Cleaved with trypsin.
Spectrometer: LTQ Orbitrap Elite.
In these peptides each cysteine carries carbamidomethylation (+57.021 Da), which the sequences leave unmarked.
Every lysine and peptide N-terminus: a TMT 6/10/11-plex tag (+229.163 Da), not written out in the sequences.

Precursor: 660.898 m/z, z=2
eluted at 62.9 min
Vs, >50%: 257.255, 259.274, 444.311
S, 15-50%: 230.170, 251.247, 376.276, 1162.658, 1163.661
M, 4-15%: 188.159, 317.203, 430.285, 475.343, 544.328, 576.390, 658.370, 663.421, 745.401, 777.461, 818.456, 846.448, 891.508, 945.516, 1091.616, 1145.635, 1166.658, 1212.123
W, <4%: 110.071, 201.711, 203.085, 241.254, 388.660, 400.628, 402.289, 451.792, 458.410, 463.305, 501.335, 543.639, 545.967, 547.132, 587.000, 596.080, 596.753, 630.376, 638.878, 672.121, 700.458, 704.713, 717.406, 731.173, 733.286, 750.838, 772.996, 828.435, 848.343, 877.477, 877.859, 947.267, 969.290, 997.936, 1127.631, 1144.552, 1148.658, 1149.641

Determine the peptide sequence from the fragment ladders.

Charge 2+ and m/z 660.898 put the neutral mass of the precursor at 1319.781 Da.

y series, C-terminal residue first, counted from water plus a proton (19.018):
y1 376.276: +357.258 = K(+229.16)
y2 475.343: +99.067 = V
y3 576.390: +101.047 = T
y4 663.421: +87.031 = S
y5 777.461: +114.040 = N
y6 891.508: +114.047 = N
Step from the final y ion to the whole peptide (MH+): 429.28 = perhaps L/I + S, or T + V, after taking off the terminal +229.16 (order unknown)

For the b series, read from the N-terminus and start from a proton (1.007):
b1 317.203: +316.196 = S with the terminal +229.16
b2 430.285: +113.082 = L/I
b3 544.328: +114.043 = N
b4 658.370: +114.042 = N
b5 745.401: +87.031 = S
b6 846.448: +101.047 = T
b7 945.516: +99.068 = V
Gap from the last b ion to MH+ - H2O: 357.26 = K(+229.16)

The matched peptide reads SLNNSTVK and has a calculated mass of 1319.781 Da. The masses do not tell L from I, so that choice is not read from the ladders.

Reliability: high, 99%
Marked peaks: 376.28 y1, 475.34 y2, 576.39 y3, 663.42 y4, 777.46 y5, 891.51 y6, 317.20 b1, 430.29 b2, 544.33 b3, 658.37 b4, 745.40 b5, 846.45 b6, 945.52 b7, 828.44 b6-H2O, 402.29 a2, 630.38 a4, 717.41 a5, 818.46 a6, 230.17 cleaved tag